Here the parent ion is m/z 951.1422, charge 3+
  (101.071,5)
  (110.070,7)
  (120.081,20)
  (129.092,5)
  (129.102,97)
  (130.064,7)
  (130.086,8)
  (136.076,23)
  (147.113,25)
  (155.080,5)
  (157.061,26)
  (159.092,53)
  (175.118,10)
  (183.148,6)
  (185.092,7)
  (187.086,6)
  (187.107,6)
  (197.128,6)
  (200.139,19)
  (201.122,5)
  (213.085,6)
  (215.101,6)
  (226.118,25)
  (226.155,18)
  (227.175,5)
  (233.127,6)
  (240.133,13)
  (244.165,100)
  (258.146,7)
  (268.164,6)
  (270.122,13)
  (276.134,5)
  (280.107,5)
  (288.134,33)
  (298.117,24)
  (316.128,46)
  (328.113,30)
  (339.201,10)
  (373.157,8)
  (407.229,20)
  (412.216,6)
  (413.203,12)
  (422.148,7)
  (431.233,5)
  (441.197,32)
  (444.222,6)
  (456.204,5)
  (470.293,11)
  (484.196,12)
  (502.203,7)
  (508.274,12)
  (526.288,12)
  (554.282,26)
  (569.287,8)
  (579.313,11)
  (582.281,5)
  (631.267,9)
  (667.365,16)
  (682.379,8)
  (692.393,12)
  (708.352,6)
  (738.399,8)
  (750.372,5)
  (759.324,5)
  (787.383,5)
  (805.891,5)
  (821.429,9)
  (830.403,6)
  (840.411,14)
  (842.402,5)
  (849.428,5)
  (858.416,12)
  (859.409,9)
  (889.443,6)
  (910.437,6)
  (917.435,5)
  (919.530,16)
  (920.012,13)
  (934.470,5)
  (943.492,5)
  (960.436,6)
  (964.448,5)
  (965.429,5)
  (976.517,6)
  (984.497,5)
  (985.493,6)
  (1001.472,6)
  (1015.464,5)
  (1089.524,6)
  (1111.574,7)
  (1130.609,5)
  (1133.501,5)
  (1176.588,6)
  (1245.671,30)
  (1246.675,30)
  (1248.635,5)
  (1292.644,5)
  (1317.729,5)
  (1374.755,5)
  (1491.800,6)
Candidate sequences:
#1 EWWEKVC(cam)NFQAKPDDLILATYPK [0.90]
Mods: carbamidomethylation on C7
Theoretical neutral mass: 2850.4051 Da
Precursor mass error: -0.1 ppm
Explained intensity: 59%
Bond coverage: 10 of 22
Observed mass: 2850.405 Da
Stretches of unproven order: E1-W2, E4-V6, C7-K12, P13-I17
Marked peaks: {"147.113": "y1", "244.165": "y2", "407.229": "y3", "508.274": "y4", "579.313": "y5", "692.393": "y6", "1245.671": "y11", "316.128": "b2", "502.203": "b3", "858.416": "b6", "129.102": "y1-H2O", "130.086": "y1-NH3", "226.155": "y2-H2O", "1130.609": "y10-H2O", "298.117": "b2-H2O", "484.196": "b3-H2O", "840.411": "b6-H2O", "1015.464": "b16-NH3²⁺", "288.134": "a2", "328.113": "int. PDD", "412.216": "int. AKPD", "422.148": "int. C(cam)NF", "441.197": "int. PDDL", "444.222": "int. WEK", "456.204": "int. KPDD", "554.282": "int. PDDLI", "667.365": "int. PDDLIL", "101.071": "imm Q", "120.081": "imm F", "136.076": "imm Y", "159.092": "imm W", "1246.675": "y11 13C"}

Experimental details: Ion dissociation was performed by HCD. Material: synthetic peptides.